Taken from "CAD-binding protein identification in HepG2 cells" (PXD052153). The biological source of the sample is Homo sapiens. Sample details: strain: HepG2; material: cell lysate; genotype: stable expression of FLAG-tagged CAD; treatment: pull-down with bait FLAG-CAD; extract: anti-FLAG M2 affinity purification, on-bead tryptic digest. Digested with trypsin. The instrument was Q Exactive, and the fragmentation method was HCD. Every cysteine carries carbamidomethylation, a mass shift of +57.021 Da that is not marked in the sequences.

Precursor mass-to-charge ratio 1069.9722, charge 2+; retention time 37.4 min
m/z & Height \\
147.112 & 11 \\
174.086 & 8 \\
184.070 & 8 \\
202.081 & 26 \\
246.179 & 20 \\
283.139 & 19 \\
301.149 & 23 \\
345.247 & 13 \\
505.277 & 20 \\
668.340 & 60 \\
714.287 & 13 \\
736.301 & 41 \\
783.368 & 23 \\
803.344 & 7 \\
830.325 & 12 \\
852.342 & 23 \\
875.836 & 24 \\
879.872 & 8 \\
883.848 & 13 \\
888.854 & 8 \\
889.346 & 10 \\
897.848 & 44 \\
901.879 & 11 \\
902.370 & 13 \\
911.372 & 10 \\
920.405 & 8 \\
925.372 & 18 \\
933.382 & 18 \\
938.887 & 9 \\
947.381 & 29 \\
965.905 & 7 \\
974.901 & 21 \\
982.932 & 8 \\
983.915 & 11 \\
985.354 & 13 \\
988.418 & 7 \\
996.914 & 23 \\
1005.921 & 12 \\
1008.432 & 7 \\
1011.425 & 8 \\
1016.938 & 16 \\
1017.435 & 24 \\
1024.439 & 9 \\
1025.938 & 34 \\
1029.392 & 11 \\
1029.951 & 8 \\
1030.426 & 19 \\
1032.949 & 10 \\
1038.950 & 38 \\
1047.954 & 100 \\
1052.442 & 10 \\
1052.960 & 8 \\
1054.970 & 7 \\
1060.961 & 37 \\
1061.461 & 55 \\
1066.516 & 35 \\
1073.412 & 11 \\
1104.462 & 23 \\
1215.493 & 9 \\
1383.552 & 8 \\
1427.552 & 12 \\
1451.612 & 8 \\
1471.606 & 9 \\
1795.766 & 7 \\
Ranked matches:
  NSVTGGTAAFEPSVDYCVVK + a calcium ion in place of two protons (+37.947 Da) (site open) [fairly confident, 90%]
Source protein: Multifunctional protein CAD (CAD, P27708); Organism: Homo sapiens
Fragment ions: 668.340 y5; 1061.461 p-NH3++; 1060.961 p-H2O++; 1066.516 y9; 202.081 b2; 783.368 y6; 301.149 b3; 246.179 y2; 505.277 y4; 283.139 b3-H2O; 345.247 y3; 1073.412 b11; 147.112 y1; 911.372 y17-NH3++; 1215.493 y10-H2O; 1451.612 y12; 184.070 b2-H2O; 174.086 a2; 803.344 y14-H2O++